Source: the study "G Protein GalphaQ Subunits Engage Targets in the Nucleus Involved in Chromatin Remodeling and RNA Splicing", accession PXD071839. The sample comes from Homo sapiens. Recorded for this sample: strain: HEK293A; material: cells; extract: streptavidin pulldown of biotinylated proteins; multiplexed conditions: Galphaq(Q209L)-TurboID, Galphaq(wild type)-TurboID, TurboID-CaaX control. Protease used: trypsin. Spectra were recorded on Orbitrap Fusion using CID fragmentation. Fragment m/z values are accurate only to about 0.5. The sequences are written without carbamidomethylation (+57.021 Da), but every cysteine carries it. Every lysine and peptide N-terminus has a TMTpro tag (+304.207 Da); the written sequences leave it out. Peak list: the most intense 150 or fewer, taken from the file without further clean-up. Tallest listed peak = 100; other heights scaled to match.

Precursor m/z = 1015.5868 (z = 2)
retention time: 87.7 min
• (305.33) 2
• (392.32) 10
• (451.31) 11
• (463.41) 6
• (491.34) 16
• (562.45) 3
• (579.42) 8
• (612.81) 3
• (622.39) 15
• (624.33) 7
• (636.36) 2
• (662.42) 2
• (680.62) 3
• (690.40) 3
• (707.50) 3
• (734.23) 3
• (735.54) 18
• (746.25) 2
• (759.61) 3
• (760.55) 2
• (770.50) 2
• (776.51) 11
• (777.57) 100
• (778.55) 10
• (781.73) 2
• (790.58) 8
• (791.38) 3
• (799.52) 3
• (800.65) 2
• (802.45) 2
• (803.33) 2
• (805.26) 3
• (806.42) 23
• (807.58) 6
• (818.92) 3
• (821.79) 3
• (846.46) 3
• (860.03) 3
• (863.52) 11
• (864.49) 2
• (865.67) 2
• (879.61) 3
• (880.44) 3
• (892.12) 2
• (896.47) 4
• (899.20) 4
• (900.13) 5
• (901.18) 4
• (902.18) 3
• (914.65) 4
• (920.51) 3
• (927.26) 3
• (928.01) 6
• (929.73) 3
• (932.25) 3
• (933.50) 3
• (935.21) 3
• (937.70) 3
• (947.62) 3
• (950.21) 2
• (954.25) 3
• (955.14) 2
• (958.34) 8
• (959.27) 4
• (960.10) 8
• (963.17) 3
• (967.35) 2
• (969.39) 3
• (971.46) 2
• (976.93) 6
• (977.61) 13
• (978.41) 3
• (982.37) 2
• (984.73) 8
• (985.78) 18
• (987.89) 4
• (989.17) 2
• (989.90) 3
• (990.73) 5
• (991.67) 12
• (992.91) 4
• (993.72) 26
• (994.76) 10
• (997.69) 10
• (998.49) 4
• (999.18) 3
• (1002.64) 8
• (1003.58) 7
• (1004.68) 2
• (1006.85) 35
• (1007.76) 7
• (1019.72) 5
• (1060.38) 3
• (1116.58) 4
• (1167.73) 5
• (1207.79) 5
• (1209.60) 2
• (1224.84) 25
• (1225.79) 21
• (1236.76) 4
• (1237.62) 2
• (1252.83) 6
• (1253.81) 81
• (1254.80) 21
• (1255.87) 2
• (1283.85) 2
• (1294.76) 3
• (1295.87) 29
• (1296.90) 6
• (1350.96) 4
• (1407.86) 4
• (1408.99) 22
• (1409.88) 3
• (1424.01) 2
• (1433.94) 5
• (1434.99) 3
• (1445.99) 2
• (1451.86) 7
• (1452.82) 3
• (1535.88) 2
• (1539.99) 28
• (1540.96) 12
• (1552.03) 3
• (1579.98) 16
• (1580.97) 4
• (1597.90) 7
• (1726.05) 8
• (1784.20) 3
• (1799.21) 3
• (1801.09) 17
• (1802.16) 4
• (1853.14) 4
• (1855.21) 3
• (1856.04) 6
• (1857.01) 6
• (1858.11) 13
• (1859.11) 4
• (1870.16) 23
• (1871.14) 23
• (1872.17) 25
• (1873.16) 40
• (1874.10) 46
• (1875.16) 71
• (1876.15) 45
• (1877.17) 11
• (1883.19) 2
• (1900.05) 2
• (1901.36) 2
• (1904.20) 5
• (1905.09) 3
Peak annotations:
ion	m/z
y1	451.31
a1	463.41
b1	491.34
y2-NH3	562.45
y2	579.42
b2	622.39
y3	680.62
a3	707.50
b3	735.54
y4-H2O	759.61
y4	777.57
b4	806.42
b4 iso1	807.58
b5	863.52
b5 iso1	864.49
y5	914.65
a6	991.67
y6-H2O	993.72
y6-H2O iso1	994.76
b6-NH3	1002.64
parent-H2O 2+	1006.85
b6	1019.72
y7	1167.73
y8-NH3	1207.79
y8	1224.84
y8 iso1	1225.79
b8-NH3	1236.76
b8-NH3 iso1	1237.62
b8	1253.81
b8 iso1	1254.80
y9	1295.87
y9 iso1	1296.90
b9	1350.96
y10	1408.99
y10 iso1	1409.88
b10-H2O	1433.94
b10	1451.86
b10 iso1	1452.82
y11	1539.99
y11 iso1	1540.96
b11	1579.98
b11 iso1	1580.97
Peptide call: WMLAGRPHPTQK
Estimated confidence: confident
PTMs: only the fixed ones
Elemental formula: C80[13C]14H150N22[15N]4O21S
Theoretical neutral mass: 2029.1541 Da
Precursor mass error: +2.5 ppm
Explained intensity: 47%
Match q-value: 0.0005
Protein match: Acetyl-CoA carboxylase 1 (ACACA, Q13085)
Location: 1936-1947
Taxon: Homo sapiens
Order taken from the database: none